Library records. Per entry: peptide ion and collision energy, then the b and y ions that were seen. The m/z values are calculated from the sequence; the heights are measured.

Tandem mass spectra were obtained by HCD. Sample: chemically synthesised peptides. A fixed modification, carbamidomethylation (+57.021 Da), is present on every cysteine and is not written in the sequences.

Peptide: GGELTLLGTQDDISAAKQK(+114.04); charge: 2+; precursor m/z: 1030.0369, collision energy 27
115.050[2.0] "b(2)"
244.093[9.0] "b(3)"
261.156[10.0] "y(1)"
357.177[9.0] "b(4)"
389.214[12.0] "y(2)"
458.225[15.0] "b(5)"
517.309[22.0] "y(3)"
571.309[26.0] "b(6)"
588.346[16.0] "y(4)"
659.383[8.0] "y(5)"
684.393[22.0] "b(7)"
688.344[3.0] "y(12)(2+)"
741.414[5.0] "b(8)"
744.886[5.0] "y(13)(2+)"
746.416[27.0] "y(6)"
801.428[10.0] "y(14)(2+)"
842.462[4.0] "b(9)"
851.952[5.0] "y(15)(2+)"
859.500[8.0] "y(7)"
899.963[4.0] "b(18)(2+)"
908.494[4.0] "y(16)(2+)"
970.520[3.0] "b(10)"
973.015[7.0] "y(17)(2+)"
974.527[9.0] "y(8)"
1089.553[12.0] "y(9)"
1200.574[10.0] "b(12)"
1217.612[14.0] "y(10)"
1318.660[19.0] "y(11)"
1375.681[100.0] "y(12)"
1471.728[4.0] "b(15)"
1488.765[39.0] "y(13)"
1601.849[13.0] "y(14)"
1702.897[6.0] "y(15)"

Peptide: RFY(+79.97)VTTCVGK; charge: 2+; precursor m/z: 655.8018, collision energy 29
147.113[24.0] "y(1)"
204.134[100.0] "y(2)"
303.203[36.0] "y(3)"
374.165[6.0] "b(5)(2+)"
424.689[5.0] "b(6)(2+)"
463.233[20.0] "y(4)"
504.704[2.0] "b(7)(2+)"
547.206[2.0] "b(3)"
564.281[11.0] "y(5)"
646.275[23.0] "b(4)"
665.329[10.0] "y(6)"
747.323[18.0] "b(5)"
764.397[2.0] "y(7)"
848.370[16.0] "b(6)"
1007.427[3.0] "y(8)"
1008.401[46.0] "b(7)"
1107.469[69.0] "b(8)"
1154.495[6.0] "y(9)"
1164.491[44.0] "b(9)"

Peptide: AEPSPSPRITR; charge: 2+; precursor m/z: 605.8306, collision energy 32
175.119[7.0] "y(1)"
201.087[4.0] "b(2)"
413.748[6.0] "y(7)(2+)"
457.264[1.0] "y(8)(2+)"
505.791[100.0] "y(9)(2+)"
570.312[3.0] "y(10)(2+)"
826.489[4.0] "y(7)"
913.521[1.0] "y(8)"
1010.574[4.0] "y(9)"
1036.542[3.0] "b(10)"

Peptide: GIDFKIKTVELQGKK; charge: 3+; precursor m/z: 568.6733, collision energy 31
147.113[83.3] "y(1)"
171.113[45.8] "b(2)"
275.208[12.5] "y(2)"
286.140[41.7] "b(3)"
332.229[25.0] "y(3)"
401.245[12.5] "y(7)(2+)"
401.745[8.3] "b(7)(2+)"
433.208[8.3] "b(4)"
451.769[25.0] "y(8)(2+)"
452.269[25.0] "b(8)(2+)"
460.288[20.8] "y(4)"
501.803[8.3] "b(9)(2+)"
515.816[12.5] "y(9)(2+)"
561.303[37.5] "b(5)"
566.324[8.3] "b(10)(2+)"
572.358[29.2] "y(10)(2+)"
573.372[41.7] "y(5)"
636.406[45.8] "y(11)(2+)"
674.387[41.7] "b(6)"
702.414[75.0] "y(6)"
709.940[100.0] "y(12)(2+)"
715.406[12.5] "b(13)(2+)"
767.454[79.2] "y(13)(2+)"
779.454[33.3] "b(14)(2+)"
801.483[33.3] "y(7)"
802.482[20.8] "b(7)"
902.531[50.0] "y(8)"
903.530[29.2] "b(8)"
1030.625[20.8] "y(9)"
1143.710[12.5] "y(10)"

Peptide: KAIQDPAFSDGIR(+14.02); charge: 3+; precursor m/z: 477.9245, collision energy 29
189.135[10.0] "y(1)"
278.658[4.0] "b(5)(2+)"
281.153[1.0] "y(5)(2+)"
302.219[2.0] "y(2)"
313.223[4.0] "b(3)"
327.184[23.0] "b(6)(2+)"
354.687[8.0] "y(6)(2+)"
359.240[48.0] "y(3)"
362.703[2.0] "b(7)(2+)"
438.732[5.0] "y(8)(2+)"
441.282[4.0] "b(4)"
474.267[37.0] "y(4)"
556.309[87.0] "b(5)"
561.299[100.0] "y(5)"
653.362[9.0] "b(6)"
708.367[71.0] "y(6)"
724.399[80.0] "b(7)"
779.405[7.0] "y(7)"
871.467[8.0] "b(8)"
876.457[1.0] "y(8)"

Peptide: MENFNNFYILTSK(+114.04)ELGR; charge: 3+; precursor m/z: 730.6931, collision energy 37
175.119[13.0] "y(1)"
232.140[19.0] "y(2)"
261.090[30.0] "b(2)"
345.224[18.0] "y(3)"
375.133[16.0] "b(3)"
402.222[4.0] "y(6)(2+)"
452.746[5.0] "y(7)(2+)"
474.267[26.0] "y(4)"
522.202[7.0] "b(4)"
716.405[17.0] "y(5)"
750.288[14.0] "b(6)"
803.437[52.0] "y(6)"
897.356[11.0] "b(7)"
904.485[98.0] "y(7)"
1017.569[100.0] "y(8)"
1130.653[52.0] "y(9)"
1293.716[40.0] "y(10)"
1440.785[9.0] "y(11)"
1554.828[5.0] "y(12)"

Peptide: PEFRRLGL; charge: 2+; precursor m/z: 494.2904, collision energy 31
132.102[7.0] "y(1)"
189.123[6.0] "y(2)"
227.103[15.0] "b(2)"
343.690[11.0] "b(5)(2+)"
381.243[100.0] "y(6)(2+)"
428.743[6.0] "b(7)(2+)"
445.764[6.0] "y(7)(2+)"
458.309[3.0] "y(4)"
530.272[3.0] "b(4)"
686.373[2.0] "b(5)"
856.479[3.0] "b(7)"

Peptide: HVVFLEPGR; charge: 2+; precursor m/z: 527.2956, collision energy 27
175.119[1.0] "y(1)"
237.135[59.0] "b(2)"
329.193[14.0] "y(3)"
336.203[12.0] "b(3)"
458.236[6.0] "y(4)"
483.271[3.0] "b(4)"
571.320[8.0] "y(5)"
596.355[3.0] "b(5)"
718.388[26.0] "y(6)"
725.398[6.0] "b(6)"
817.457[100.0] "y(7)"
916.525[18.0] "y(8)"

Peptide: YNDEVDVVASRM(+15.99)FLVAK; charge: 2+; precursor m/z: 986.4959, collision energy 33
147.113[58.6] "y(1)"
218.150[96.5] "y(2)"
278.114[72.4] "b(2)"
317.218[41.4] "y(3)"
393.140[100.0] "b(3)"
430.302[10.3] "y(4)"
522.183[72.4] "b(4)"
621.251[24.1] "b(5)"
698.314[13.8] "b(12)(2+)"
736.278[34.5] "b(6)"
835.347[13.8] "b(7)"
1038.576[24.1] "y(9)"
1137.645[41.4] "y(10)"
1236.713[17.2] "y(11)"
1248.585[13.8] "b(11)"
1351.740[27.6] "y(12)"
1655.773[13.8] "b(14)"